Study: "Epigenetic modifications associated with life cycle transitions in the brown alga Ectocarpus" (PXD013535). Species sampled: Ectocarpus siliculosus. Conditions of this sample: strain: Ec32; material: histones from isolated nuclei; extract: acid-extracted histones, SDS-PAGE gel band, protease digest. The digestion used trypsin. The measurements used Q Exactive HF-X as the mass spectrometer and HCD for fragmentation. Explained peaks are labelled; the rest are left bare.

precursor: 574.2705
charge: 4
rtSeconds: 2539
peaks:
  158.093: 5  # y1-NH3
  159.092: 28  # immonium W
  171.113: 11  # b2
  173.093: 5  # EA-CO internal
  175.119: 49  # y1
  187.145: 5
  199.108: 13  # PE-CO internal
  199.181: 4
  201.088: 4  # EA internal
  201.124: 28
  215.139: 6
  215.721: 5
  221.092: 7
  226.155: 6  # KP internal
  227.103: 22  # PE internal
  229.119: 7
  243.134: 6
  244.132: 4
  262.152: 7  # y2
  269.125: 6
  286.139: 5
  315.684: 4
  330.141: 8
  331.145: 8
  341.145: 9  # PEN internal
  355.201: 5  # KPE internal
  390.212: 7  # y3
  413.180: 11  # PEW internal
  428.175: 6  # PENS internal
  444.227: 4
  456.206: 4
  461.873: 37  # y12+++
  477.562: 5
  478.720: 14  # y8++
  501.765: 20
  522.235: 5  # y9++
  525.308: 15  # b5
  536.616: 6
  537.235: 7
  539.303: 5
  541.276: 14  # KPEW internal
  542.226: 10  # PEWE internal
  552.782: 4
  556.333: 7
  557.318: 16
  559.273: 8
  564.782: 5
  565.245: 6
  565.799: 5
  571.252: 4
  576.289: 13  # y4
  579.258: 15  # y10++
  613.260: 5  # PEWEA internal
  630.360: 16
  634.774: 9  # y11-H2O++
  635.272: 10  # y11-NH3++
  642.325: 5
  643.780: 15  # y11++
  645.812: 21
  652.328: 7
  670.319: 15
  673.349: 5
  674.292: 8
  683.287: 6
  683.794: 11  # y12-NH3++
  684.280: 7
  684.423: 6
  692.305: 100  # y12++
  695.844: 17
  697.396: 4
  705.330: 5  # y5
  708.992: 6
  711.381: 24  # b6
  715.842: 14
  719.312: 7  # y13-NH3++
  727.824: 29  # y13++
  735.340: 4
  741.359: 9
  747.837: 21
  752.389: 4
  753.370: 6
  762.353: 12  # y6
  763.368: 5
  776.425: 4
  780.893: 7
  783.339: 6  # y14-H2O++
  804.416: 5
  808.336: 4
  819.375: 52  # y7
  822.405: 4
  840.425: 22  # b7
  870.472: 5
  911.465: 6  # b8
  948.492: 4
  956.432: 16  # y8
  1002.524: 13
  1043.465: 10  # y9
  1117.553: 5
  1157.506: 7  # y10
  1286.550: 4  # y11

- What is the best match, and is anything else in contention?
  GIKPEWEAPENSHGGEWQSR, secure, 99%

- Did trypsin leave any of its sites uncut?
  Zero missed sites.

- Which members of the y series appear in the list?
  y1, y2, y3, y4, y5, y6, y7, y8, y9, y10, y11, y12 and y13.

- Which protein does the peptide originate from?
  Eukaryotic translation initiation factor 4E-like 1 (EIF4E-like1, D8LTT3), residues 83 to 102.

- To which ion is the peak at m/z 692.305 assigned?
  The ion observed at m/z 692.305 is y12++. It represents the last 12 residues (PENSHGGEWQSR), charge 2+.